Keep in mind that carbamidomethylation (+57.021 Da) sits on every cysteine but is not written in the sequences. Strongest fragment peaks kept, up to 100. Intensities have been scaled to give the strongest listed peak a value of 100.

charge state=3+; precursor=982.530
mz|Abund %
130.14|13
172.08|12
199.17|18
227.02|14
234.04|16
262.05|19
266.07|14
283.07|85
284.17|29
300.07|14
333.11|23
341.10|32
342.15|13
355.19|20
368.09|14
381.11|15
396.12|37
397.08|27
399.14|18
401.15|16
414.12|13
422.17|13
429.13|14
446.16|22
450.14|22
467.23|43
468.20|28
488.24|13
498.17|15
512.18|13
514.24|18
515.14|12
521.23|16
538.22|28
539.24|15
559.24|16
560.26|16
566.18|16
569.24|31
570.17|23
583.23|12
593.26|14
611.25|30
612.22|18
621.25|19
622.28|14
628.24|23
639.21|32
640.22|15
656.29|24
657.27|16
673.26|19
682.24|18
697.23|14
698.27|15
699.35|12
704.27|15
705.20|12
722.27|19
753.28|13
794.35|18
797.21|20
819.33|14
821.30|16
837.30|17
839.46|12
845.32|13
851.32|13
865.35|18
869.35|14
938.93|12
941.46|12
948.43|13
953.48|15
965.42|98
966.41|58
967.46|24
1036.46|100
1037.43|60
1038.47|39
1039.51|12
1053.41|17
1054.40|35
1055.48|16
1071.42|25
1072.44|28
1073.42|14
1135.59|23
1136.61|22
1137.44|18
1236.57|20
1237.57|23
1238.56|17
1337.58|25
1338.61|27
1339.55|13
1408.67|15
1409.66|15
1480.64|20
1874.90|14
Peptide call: LLNFANPDSVPGQLAATTVAPAVETLAHK - 99%
Modified residues: none
Elemental formula: C132H213N35O41
Monoisotopic mass: 2944.5658 Da
Explained intensity: 39%
Taxon: Trichodesmium erythraeum
Residues the ladder does not order: P7-V10, P11-A15, P21-A22, A27-K29
Assigned peaks:
355.19 y3
468.20 y4
569.24 y5
698.27 y6
399.14 y7²⁺
965.42 y9
1036.46 y10
1135.59 y11
1236.57 y12
1337.58 y13
1408.67 y14
1874.90 y19
869.35 y26³⁺
227.02 b2
341.10 b3
488.24 b4
559.24 b5
673.26 b6
1071.42 b10
266.07 y2-H2O
450.14 y4-H2O
851.32 y8-NH3
948.43 y9-NH3
753.28 b7-NH3
1053.41 b10-H2O
1054.40 b10-NH3
199.17 a2
797.21 y7 or y16²⁺
966.41 y9 13C
1037.43 y10 13C
1055.48 b10-NH3 13C
1409.66 y14 13C

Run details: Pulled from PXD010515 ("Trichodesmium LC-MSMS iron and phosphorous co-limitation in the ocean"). The sample was obtained from Trichodesmium erythraeum IMS101. Sample details: strain: IMS101. For digestion, trypsin was used. For these measurements the instrument was Orbitrap Fusion. Expect fragment mass errors of up to 0.5 m/z.